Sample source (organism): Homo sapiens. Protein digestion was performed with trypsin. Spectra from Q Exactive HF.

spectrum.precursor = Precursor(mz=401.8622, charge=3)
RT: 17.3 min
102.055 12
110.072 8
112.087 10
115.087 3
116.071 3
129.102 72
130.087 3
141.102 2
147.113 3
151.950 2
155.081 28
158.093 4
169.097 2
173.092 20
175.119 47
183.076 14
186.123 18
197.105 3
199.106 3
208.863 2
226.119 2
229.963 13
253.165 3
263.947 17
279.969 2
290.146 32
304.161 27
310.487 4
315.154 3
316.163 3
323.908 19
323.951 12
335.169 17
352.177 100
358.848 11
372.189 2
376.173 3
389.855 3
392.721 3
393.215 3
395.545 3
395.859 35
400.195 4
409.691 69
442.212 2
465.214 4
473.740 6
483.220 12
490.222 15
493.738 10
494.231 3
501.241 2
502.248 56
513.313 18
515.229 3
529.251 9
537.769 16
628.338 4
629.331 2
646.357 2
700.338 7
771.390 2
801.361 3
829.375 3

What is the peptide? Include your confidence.
EAGKDGRGEER
Match probability: 0.99

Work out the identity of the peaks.
102.06 (a1); 112.09 (imm. R-NH3); 158.09 (y1-NH3); 173.09 (a2); 175.12 (y1); 183.08 (b2-H2O); 186.12 (internal GK); 304.16 (y2); 315.15 (y5-NH3(2+)); 316.16 (y8(3+)); 335.17 (y9(3+)); 352.18 (y6(2+)); 358.85 (y10(3+)); 372.19 (internal AGKD); 395.86 (prec-H2O(3+)); 400.20 (internal GRGE); 409.69 (y7(2+)); 473.74 (y8(2+)); 483.22 (b5-H2O); 490.22 (y4); 493.74 (y9-NH3(2+)); 502.25 (y9(2+)); 515.23 (b10(2+)); 529.25 (y10-NH3(2+)); 537.77 (y10(2+))